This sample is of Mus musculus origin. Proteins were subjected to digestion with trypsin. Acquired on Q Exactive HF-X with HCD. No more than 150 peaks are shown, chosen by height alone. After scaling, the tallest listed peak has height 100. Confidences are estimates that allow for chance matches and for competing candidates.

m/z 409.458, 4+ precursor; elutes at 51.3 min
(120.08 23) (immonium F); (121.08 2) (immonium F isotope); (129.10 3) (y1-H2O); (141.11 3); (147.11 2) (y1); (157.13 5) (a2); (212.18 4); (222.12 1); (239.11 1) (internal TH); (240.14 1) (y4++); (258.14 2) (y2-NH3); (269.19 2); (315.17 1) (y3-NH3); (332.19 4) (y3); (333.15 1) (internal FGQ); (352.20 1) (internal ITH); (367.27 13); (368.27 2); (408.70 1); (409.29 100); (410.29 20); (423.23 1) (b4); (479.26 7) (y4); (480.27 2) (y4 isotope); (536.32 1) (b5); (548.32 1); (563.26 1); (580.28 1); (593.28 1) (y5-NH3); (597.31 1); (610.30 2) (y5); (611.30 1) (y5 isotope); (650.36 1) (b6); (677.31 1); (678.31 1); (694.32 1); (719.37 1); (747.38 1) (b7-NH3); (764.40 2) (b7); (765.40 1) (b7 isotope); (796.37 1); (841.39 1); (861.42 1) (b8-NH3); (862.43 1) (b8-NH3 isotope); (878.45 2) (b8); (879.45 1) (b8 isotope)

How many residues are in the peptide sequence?
It has 14 residues.

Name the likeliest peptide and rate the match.
  AITHLNNNFMFGQK (very strong)

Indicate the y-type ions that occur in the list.
y1, y3, y4 and y5.

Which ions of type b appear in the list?
b4, b5, b6, b7 and b8.

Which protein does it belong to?
Heterogeneous nuclear ribonucleoprotein L (Hnrnpl, Q8R081), residues 432 to 445.